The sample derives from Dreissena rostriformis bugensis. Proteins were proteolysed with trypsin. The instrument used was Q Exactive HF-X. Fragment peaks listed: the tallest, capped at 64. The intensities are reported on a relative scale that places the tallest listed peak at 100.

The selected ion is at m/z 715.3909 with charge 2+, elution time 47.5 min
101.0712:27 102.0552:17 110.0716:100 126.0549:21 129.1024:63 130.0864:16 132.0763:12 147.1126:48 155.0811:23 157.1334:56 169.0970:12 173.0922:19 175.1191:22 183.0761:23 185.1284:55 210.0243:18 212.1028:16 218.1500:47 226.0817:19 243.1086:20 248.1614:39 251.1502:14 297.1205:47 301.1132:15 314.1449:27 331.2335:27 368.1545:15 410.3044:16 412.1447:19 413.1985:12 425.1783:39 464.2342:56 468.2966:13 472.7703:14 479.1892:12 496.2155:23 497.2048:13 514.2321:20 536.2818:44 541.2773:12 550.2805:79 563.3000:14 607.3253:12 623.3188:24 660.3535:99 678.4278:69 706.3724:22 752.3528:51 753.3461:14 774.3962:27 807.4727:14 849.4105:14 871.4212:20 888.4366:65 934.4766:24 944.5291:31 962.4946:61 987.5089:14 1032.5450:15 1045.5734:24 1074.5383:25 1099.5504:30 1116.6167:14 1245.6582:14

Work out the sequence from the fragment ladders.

Precursor m/z 715.3909 at 2+ works out to 1428.767 Da neutral mass.

The y series is read from the C-terminus and starts from water plus a proton (19.018):
y1 147.1126: +128.0948 = K
y2 218.1500: +71.0374 = A
y3 331.2335: +113.0835 = L/I
y4 468.2966: +137.0631 = H
y6 678.4278: +210.1312 = possibly L/I + P
y7 807.4727: +129.0449 = E
y8 944.5291: +137.0564 = H
y9 1045.5734: +101.0443 = T
y10 1116.6167: +71.0433 = A
y11 1245.6582: +129.0415 = E
End of the y ladder to MH+: 184.12 = possibly A + L/I

The b-ion series, read from the N-terminus, with a start of 1.007 (one proton):
b2 185.1284: +184.1211 = possibly A + L/I
b? 623.3188: +438.1904 = an unread stretch
b? 752.3528: +129.0340 = E
b? 849.4105: +97.0577 = P
b? 962.4946: +113.0841 = L/I
b? 1099.5504: +137.0558 = H
Whole peptide (MH+, less water) minus the last b ion: 312.21 = a mass that would fit R + R

That gives <gap 184.1211>EATHEPLHLAK; these steps do not settle the rest. Leu and Ile weigh the same, so both are written L.

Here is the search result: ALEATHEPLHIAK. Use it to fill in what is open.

184.1211 Da is AL, whose residues add up to 184.121.
Whole peptide: calculated 1428.773 Da, measured 1428.767.

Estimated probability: 0.99
Fragment ions:
| m/z | ion |
|---|---|
| 147.11 | y1 |
| 218.15 | y2 |
| 331.23 | y3 |
| 468.30 | y4 |
| 678.43 | y6 |
| 807.47 | y7 |
| 944.53 | y8 |
| 472.77 | y8++ |
| 1045.57 | y9 |
| 1116.62 | y10 |
| 1245.66 | y11 |
| 185.13 | b2 |
| 623.32 | b6 |
| 752.35 | b7 |
| 849.41 | b8 |
| 962.49 | b9 |
| 1099.55 | b10 |
| 550.28 | b10++ |
| 129.10 | y1-H2O |
| 130.09 | y1-NH3 |
| 541.28 | b10-H2O++ |
| 157.13 | a2 |
| 155.08 | int. AT-H2O |
| 173.09 | int. AT |
| 251.15 | int. LH |
| 368.15 | int. THE |
| 102.06 | imm E |
| 110.07 | imm H |